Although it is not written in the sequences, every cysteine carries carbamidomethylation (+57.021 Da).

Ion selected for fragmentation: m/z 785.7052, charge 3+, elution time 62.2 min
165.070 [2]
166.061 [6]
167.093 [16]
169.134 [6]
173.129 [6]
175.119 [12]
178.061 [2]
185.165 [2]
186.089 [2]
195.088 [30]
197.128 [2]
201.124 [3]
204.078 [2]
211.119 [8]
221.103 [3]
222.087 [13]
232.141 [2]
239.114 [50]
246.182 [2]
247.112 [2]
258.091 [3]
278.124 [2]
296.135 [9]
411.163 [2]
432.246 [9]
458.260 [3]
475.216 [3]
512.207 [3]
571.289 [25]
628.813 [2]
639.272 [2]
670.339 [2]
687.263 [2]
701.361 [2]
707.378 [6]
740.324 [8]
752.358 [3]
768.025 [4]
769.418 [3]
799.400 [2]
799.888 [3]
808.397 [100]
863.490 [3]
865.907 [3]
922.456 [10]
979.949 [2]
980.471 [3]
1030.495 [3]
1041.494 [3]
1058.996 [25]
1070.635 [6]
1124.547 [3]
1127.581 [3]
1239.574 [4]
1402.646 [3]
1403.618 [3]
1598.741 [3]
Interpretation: THGTDIDPVYDYDRNTLFGR
Conf.: near certain, 99%
PTMs: none
Molecular formula: C103H151N29O35
Mass error: +0.4 ppm
Share of listed intensity explained: 81%
Cleavages seen: 12 of 19
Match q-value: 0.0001
Source protein: Uncharacterized protein (DPMN_186670, A0A9D4DQ24)
Measured neutral mass: 2354.094 Da
Order not shown by the fragments: T1-H2, P8-Y10, Y12-D13, N15-F18
Fragment ions:
mz,ion
167.093,internal-HG-CO
169.134,internal-PV-CO
175.119,y1
195.088,internal-HG
197.128,internal-PV
211.119,a2
221.103,b2-H2O
232.141,y2
239.114,b2
278.124,b3-H2O
296.135,b3
411.163,internal-HGTD
432.246,y7++
475.216,internal-DPVY
512.207,b5
571.289,y9++
628.813,y10++
707.378,y6
740.324,b7
799.400,y13-H2O++
799.888,y13-NH3++
808.397,y13++
863.490,y7
865.907,y14++
922.456,y15++
979.949,y16++
1030.495,y17++
1058.996,y18++
1124.547,y9-NH3
1239.574,y10-NH3
1402.646,y11-NH3
1598.741,y13-NH3

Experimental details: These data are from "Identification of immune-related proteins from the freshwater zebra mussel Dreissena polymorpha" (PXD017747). The analysed material came from Dreissena polymorpha. Proteolytic enzyme: trypsin. Spectrometer: Q Exactive HF.